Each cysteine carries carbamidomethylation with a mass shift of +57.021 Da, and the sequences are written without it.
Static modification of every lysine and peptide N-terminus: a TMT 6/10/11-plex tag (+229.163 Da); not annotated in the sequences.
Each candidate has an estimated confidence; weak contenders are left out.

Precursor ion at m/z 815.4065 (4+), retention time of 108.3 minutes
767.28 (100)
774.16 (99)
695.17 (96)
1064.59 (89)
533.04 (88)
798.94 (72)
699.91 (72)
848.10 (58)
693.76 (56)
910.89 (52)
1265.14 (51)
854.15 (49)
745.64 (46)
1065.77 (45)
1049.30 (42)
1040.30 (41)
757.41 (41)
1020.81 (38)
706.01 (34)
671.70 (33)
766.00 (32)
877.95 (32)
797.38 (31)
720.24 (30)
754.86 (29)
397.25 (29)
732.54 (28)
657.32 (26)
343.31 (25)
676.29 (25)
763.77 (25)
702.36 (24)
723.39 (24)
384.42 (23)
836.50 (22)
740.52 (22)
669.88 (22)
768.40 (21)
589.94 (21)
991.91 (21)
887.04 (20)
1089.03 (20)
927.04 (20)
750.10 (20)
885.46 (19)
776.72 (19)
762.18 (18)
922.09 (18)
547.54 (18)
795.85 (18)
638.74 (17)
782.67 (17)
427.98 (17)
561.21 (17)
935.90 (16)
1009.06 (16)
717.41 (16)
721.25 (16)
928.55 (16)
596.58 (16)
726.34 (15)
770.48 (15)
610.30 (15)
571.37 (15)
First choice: S(+79.97)PPPS(+79.97)PGPLGYSSVGTPVGAPLSPVLDPAR [98%]
Modified residues: phosphorylation on S1 and phosphorylation on S5
Formula: C138[13C]4H227N34[15N]O48P2
Calculated monoisotopic mass: 3257.5978 Da
Share of listed intensity explained: 32%
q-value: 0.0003
From protein: Zinc finger protein ZIC 5 (ZIC5, Q96T25)
Location: 554-583
Assigned peaks:
767.28 (100) y7
774.16 (99) y16++
695.17 (96) unknown
1064.59 (89) y10
533.04 (88) unknown
798.94 (72) unknown
699.91 (72) unknown
848.10 (58) unknown
693.76 (56) unknown
910.89 (52) y19++
1265.14 (51) unknown
854.15 (49) y8
745.64 (46) y15++
1065.77 (45) y10 13C
1049.30 (42) unknown
1040.30 (41) unknown
757.41 (41) unknown
1020.81 (38) y21++
706.01 (34) unknown
671.70 (33) unknown
766.00 (32) unknown
877.95 (32) unknown
797.38 (31) unknown
720.24 (30) unknown
754.86 (29) unknown
397.25 (29) unknown
732.54 (28) unknown
657.32 (26) unknown
343.31 (25) y3
676.29 (25) unknown
763.77 (25) unknown
702.36 (24) unknown
723.39 (24) unknown
384.42 (23) unknown
836.50 (22) b15-H3PO4++
740.52 (22) unknown
669.88 (22) unknown
768.40 (21) y7 13C
589.94 (21) unknown
991.91 (21) y20++
887.04 (20) b16-H3PO4++
1089.03 (20) b20-H2O++
927.04 (20) unknown
750.10 (20) unknown
885.46 (19) b15++
776.72 (19) unknown
762.18 (18) unknown
922.09 (18) unknown
547.54 (18) unknown
795.85 (18) unknown
638.74 (17) unknown
782.67 (17) unknown
427.98 (17) unknown
561.21 (17) unknown
935.90 (16) unknown
1009.06 (16) unknown
717.41 (16) unknown
721.25 (16) unknown
928.55 (16) unknown
596.58 (16) unknown
726.34 (15) unknown
770.48 (15) unknown
610.30 (15) unknown
571.37 (15) y5

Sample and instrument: The sample originates from Homo sapiens. Nuclear/cytosolic fractionation; LysC/trypsin digestion, TMT labelling and pooling, Fe-NTA phosphopeptide enrichment, high-pH reversed-phase fractionation (6 fractions); nanoLC on Accucore150 C18, Orbitrap Fusion Lumos, SPS-MS3 TMT. Sample conditions: strain: HEK293T; material: cells; extract: phosphopeptide enrichment (Fe-NTA); fraction: 5. The peptides come from proteins digested with trypsin. Run on Orbitrap Fusion Lumos, fragmented with CID. MS2 resolution: low (0.5 m/z tolerance).